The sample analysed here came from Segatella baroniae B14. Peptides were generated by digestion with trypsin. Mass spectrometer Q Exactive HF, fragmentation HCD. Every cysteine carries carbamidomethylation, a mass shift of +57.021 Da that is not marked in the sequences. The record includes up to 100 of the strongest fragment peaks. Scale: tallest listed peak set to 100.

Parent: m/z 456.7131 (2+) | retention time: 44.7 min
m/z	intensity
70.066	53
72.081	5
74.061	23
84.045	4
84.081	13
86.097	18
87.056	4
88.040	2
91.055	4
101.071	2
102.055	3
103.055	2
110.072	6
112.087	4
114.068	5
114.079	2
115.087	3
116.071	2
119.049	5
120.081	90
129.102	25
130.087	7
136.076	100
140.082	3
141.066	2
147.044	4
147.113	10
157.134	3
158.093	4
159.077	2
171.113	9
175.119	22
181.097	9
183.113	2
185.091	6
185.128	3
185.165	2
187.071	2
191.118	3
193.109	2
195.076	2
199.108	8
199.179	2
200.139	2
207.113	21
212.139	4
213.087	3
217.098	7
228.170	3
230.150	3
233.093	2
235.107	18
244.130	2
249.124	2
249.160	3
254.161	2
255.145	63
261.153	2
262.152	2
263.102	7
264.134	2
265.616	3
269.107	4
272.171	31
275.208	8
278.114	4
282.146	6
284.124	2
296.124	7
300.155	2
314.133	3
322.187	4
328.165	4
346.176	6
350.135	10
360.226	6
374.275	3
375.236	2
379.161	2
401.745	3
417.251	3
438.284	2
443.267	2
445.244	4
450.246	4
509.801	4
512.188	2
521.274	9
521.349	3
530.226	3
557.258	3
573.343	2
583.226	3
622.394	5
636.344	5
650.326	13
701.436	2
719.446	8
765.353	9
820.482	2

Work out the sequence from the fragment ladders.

The neutral mass calculated from the precursor m/z 456.7131 and charge 2+ is 911.412 Da.

We read the y series from the C-terminus, starting from water plus a proton (19.018):
y1 175.119: +156.101 = R
y2 322.187: +147.068 = F
y3 450.246: +128.059 = Q
y5 650.326: +200.080 = possibly A + E
y6 765.353: +115.027 = D
The last y ion falls 147.07 short of MH+, which corresponds to F

What the steps support is FD<200.080>QFR; they leave the rest open.

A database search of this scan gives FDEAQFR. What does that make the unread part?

200.080 = EA (calculated 200.080)
Peptide mass: 911.414 Da (calculated).

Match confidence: 0.99
Assignments: 84.045: E-H2O immonium, 88.040: D immonium, 101.071: Q immonium, 102.055: E immonium, 112.087: R-NH3 immonium, 120.081: F immonium, 158.093: y1-NH3, 175.119: y1, 235.107: a2, 263.102: b2, 322.187: y2, 450.246: y3, 650.326: y5, 765.353: y6
Probable second peptide in the scan: YADPTTPTFVKK, 3+, precursor 456.58. Ions: 147.113: y1, 275.208: y2, 350.135: b3, 374.275: y3, 622.394: y5, 719.446: y6